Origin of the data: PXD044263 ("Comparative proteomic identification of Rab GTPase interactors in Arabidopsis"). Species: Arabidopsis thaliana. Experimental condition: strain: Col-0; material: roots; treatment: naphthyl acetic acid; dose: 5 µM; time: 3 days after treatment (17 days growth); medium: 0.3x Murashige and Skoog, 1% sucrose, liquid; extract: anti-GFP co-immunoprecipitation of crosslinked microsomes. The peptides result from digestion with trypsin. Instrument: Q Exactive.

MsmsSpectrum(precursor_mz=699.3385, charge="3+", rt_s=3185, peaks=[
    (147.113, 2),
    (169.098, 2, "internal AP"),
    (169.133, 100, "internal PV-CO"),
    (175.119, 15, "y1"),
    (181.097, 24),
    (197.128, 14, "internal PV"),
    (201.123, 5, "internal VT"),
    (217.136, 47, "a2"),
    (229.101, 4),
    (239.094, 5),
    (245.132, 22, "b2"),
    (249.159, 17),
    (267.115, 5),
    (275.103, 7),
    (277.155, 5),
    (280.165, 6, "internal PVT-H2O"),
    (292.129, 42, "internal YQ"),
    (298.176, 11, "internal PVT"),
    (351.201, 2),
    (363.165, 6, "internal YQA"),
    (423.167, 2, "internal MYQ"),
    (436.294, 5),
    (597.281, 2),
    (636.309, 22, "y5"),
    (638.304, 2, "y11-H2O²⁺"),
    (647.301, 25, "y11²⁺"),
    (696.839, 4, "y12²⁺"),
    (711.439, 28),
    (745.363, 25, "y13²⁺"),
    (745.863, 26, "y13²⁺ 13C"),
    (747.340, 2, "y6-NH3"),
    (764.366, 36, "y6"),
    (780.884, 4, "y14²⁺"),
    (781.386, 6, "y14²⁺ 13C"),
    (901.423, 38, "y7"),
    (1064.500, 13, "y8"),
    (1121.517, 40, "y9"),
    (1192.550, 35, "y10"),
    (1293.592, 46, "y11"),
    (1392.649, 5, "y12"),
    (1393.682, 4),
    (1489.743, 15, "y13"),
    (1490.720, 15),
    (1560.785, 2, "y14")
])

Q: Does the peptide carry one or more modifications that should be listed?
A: Negative.

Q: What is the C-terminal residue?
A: Arginine [R].

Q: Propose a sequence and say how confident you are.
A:
1. LMYQAPVTAGYHQSTWSR [near certain, 99%]

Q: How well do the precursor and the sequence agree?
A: By calculation the m/z is 699.3388, which means an error of -0.4 ppm.

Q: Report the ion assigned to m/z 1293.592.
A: That's y11 at m/z 1293.592, in other words the last 11 residues (TAGYHQSTWSR), charge 1+.